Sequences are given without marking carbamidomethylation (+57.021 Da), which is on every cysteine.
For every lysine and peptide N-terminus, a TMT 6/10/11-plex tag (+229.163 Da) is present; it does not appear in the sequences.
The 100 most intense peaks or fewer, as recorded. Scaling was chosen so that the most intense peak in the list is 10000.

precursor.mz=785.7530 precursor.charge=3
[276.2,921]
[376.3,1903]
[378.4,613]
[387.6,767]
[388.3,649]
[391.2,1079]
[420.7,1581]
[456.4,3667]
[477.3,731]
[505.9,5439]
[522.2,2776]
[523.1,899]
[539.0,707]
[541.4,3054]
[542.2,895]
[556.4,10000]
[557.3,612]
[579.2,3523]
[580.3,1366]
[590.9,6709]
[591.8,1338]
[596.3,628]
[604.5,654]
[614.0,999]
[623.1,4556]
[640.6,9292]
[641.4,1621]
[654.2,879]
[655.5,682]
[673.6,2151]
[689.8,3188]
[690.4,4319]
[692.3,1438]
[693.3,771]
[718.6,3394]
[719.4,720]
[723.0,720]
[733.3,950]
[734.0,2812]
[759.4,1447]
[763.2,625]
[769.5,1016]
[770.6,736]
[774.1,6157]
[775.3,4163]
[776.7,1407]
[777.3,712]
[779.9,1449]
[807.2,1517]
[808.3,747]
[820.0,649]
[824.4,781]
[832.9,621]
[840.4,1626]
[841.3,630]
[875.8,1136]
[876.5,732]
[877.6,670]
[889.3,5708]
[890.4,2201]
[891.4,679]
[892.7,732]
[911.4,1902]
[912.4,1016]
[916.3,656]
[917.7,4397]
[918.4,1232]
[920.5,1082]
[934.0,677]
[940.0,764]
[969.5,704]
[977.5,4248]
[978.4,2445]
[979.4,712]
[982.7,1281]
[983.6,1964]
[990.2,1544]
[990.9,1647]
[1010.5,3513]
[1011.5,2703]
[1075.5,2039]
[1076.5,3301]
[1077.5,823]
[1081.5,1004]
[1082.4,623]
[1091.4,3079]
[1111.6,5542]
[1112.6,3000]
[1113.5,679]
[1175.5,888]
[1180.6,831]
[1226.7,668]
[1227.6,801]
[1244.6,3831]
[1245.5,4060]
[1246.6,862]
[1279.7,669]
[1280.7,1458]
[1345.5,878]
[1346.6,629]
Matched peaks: 640.6 b11++, 889.3 b16++, 1111.6 b9+, 623.1 y12++, 917.7 b17++, 690.4 b12++, 977.5 y9+, 1244.6 y12+, 579.2 y5+, 1010.5 b8+, 718.6 b13++, 1076.5 y10+, 1091.4 b20++, 1112.6 b9+ M+1, 522.2 y4+, 1011.5 b8+ M+1, 978.4 y9+ M+1, 673.6 y13++, 911.4 b7+, 840.4 b6+, 807.2 y7+, 779.9 prec-H2O+++, 692.3 y6+, 580.3 y5+ M+1, 920.5 y8+, 391.2 y3+, 769.5 b5+, 912.4 b7+ M+1, 276.2 y2+, 523.1 y4+ M+1, 1345.5 y13+, 1077.5 y10+ M+1, 1227.6 y12-NH3+, 693.3 y6+ M+1, 808.3 y7+ M+1, 723.0 y14++, 539.0 y10++, 1279.7 b11+, 841.3 b6+ M+1, 1346.6 y13+ M+1
Interpretation: AEEPLAAVTPAVGLDLGMDTR
ID confidence: 99%
Mods: only the fixed ones
Formula: C99[13C]4H172N25[15N]O34S
Theoretical neutral mass: 2354.2355 Da
Mass error: +0.7 ppm
Bonds covered: 15 of 20
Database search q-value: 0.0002
Taxon: Homo sapiens
Precursor neutral mass: 2354.237 Da
Residues whose order the peaks leave open: A1-L5, P10-A11

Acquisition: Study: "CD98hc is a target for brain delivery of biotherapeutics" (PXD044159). The sample was taken from Homo sapiens. Protease for the digest: trypsin. Precursors were fragmented using CID; instrument: Orbitrap Fusion. MS2 resolution: low (0.5 m/z tolerance).